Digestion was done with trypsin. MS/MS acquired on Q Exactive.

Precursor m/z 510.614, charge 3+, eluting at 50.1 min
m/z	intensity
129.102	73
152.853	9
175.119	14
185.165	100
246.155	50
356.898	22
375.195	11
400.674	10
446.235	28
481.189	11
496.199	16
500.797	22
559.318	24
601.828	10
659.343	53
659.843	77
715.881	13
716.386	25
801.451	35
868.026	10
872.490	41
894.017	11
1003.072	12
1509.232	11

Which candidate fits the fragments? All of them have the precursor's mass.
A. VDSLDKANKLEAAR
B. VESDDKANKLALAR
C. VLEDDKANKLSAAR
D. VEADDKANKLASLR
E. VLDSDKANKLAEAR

E
Matched b and y fragment ions: 8 for A, 3 for B, 4 for C, 2 for D and 11 for E.

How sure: secure, 99%
Annotation:
y1: 175.119
a2: 185.165
y2: 246.155
y3: 375.195
y4: 446.235
y9++: 500.797
y5: 559.318
y11++: 601.828
y12++: 659.343
y12++ isotope: 659.843
y13++: 715.881
y7: 801.451
y8: 872.490